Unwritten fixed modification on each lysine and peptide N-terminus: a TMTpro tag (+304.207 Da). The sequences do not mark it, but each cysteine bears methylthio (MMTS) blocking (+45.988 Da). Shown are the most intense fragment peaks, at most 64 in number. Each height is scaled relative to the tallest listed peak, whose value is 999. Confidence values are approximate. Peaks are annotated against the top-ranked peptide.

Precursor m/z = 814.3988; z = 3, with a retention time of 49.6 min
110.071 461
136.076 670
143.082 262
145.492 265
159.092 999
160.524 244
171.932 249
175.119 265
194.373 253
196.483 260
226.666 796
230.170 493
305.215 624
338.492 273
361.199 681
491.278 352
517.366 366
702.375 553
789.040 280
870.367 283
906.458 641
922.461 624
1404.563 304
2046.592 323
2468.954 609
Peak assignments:
175.119 y1 +R
361.199 y2 +W
906.458 y7
491.278 b2 +DA
702.375 b4 +PN
922.461 b6 +YG
110.071 immonium H
136.076 immonium Y
159.092 immonium W
305.215 whole tag
Leading candidate: DAPNYGWEVAQPVPHDWR
How sure: 90%
Modified residues: only the fixed ones; Precursor mass error: -5.7 ppm; Matched intensity: 53%; Bonds covered: 6 of 17; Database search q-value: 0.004; From protein: Thioredoxin reductase 2, mitochondrial (TXNRD2, Q9NNW7); Protein positions: 109-126; Organism: Homo sapiens; Measured neutral mass: 2440.175 Da; Cleavage: one end was not made by the enzyme

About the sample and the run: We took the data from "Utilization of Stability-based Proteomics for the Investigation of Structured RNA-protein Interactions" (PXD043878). The biological source of the sample is Homo sapiens. The sample: strain: LNCaP; material: nuclear lysate. Cleavage enzyme: trypsin. Setup: Orbitrap Exploris 480, HCD.